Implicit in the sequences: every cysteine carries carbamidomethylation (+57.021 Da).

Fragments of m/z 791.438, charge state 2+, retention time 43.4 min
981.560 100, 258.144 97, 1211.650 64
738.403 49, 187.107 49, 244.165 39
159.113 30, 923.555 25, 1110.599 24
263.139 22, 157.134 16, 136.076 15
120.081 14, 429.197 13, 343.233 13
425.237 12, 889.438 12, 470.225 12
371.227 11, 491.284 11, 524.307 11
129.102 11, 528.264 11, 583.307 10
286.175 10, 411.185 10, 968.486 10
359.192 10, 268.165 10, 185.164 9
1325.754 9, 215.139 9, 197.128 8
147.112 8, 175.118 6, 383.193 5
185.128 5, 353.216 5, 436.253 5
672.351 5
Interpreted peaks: 147.112 -> y1 | 244.165 -> y2 | 359.192 -> y3 | 672.351 -> y6 | 981.560 -> y9 | 491.284 -> y9++ | 1110.599 -> y10 | 1211.650 -> y11 | 187.107 -> b2 | 258.144 -> b3 | 371.227 -> b4 | 129.102 -> y1-H2O | 353.216 -> b4-H2O | 583.307 -> b6-H2O | 159.113 -> a2 | 343.233 -> a4 | 157.134 -> AI-CO internal | 185.128 -> AI internal | 197.128 -> IT-H2O internal | 215.139 -> IT internal | 268.165 -> AIT-H2O internal | 286.175 -> AIT internal | 425.237 -> PLVD internal | 429.197 -> DVVD internal | 524.307 -> PLVDV internal
Candidate sequences:
* SVAITEPLVDVVDPK - almost certain, 99%
Modifications: none; Calculated monoisotopic mass: 1580.8661 Da; Share of listed intensity explained: 73%; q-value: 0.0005; Neutral mass: 1580.861 Da; Residues whose order the peaks leave open: S1-V2, P7-V9, D10-V12

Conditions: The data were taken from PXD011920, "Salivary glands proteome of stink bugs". The sample: material: salivary glands (mature females); extract: soluble protein, trypsin digest. Proteolysis was carried out with trypsin. Which instrument? Q Exactive Plus.